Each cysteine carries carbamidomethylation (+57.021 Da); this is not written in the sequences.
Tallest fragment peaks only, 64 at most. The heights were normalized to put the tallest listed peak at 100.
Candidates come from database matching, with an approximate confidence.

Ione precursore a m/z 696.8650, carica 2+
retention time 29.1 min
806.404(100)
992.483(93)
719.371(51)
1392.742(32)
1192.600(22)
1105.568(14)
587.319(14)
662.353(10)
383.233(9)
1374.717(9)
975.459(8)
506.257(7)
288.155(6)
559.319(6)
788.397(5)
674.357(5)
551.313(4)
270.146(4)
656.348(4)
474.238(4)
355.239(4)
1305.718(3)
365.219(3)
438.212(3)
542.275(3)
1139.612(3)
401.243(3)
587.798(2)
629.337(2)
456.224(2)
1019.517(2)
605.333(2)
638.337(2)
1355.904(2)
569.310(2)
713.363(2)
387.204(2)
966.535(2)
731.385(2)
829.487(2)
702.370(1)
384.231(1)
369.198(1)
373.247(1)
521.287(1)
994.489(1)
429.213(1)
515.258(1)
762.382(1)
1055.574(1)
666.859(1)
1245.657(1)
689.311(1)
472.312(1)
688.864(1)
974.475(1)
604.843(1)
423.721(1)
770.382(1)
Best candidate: SLSLWSGGVTTER
Match confidence: 99%
PTMs: none | Molecular formula: C60H97N17O21 | Calculated mass: 1391.7045 Da | Mass error: +7.9 ppm | Matched intensity: 78% | Bond coverage: 8 of 12 | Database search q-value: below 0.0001
Peak identities: 806.404 (y8), 992.483 (y9), 719.371 (y7), 1192.600 (y11), 1105.568 (y10), 587.319 (b5), 662.353 (y6), 383.233 (b4-H2O), 975.459 (y9-NH3), 506.257 (y4), 288.155 (b3), 788.397 (b8), 674.357 (b6), 270.146 (b3-H2O), 656.348 (b6-H2O), 474.238 (internal-SLWS), 401.243 (b4), 587.798 (y11-H2O²⁺), 605.333 (y5), 569.310 (b5-H2O), 713.363 (b7-H2O), 387.204 (y3-H2O), 731.385 (b7), 373.247 (a4), 974.475 (y9-H2O), 770.382 (b8-H2O)

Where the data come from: Source species: Phytophthora nicotianae. The study asks which membrane proteins of Phytophthora parasitica zoospores could mediate environmental sensing, and whether they are polarized between flagella and cell body. Flagella and cell bodies were separated by vortexing, enriched for membrane proteins, gel-fractionated into bands and analysed by label-free LC-MS/MS in four biological replicates per fraction. Recorded for this sample: material: zoospore flagella membrane fraction; time: zoospore stage; medium: V8 liquid medium, then 2% water agar for 7 days, zoospores released in water; extract: membrane-enriched (Mem-PER), SDS-PAGE gel band in-gel tryptic digest. Proteolysis: trypsin. Instrument used: timsTOF Pro.